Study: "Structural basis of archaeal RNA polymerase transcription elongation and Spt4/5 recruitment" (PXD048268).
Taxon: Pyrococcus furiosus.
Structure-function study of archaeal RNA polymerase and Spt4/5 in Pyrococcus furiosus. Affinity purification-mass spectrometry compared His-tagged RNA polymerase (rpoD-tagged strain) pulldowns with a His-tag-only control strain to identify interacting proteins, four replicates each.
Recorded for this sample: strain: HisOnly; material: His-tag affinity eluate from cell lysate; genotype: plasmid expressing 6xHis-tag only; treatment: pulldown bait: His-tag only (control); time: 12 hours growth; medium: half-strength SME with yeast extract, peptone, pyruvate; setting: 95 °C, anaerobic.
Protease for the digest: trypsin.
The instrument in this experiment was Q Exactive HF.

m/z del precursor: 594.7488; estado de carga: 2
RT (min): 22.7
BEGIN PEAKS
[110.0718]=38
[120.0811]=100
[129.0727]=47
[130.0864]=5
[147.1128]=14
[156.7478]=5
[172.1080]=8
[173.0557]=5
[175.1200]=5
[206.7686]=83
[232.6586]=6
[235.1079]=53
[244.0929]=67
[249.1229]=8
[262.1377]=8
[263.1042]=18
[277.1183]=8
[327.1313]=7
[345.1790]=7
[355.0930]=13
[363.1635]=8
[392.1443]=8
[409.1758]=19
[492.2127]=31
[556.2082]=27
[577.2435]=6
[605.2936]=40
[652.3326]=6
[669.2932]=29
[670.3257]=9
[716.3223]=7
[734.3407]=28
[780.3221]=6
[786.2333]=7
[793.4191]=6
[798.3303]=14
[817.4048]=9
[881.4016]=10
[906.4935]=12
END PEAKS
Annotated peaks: imm(F) = 120.0811 | y1-NH3 = 130.0864 | y1 = 147.1128 | b3 = 244.0929 | y2 = 262.1377 | y3-CH4SO = 345.1790 | y3-NH3 = 392.1443 | y3 = 409.1758 | y4-CH4SO = 492.2127 | y4 = 556.2082 | y5-CH4SO = 605.2936 | y5 = 669.2932 | b7-CH4SO = 716.3223 | y6-CH4SO = 734.3407 | b7 = 780.3221 | y6 = 798.3303 | y7-CH4SO = 881.4016
Proposed sequence: AGDFEIM[+15.9949]M[+15.9949]DK
ID confidence: almost certain, 99%
Mods: oxidation on M7 and oxidation on M8
Chemical formula: C49H77N11O19S2
Monoisotopic mass: 1187.4839 Da
Error: -0.7 ppm
Intensity explained: 53%
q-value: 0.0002
Neutral mass: 1187.483 Da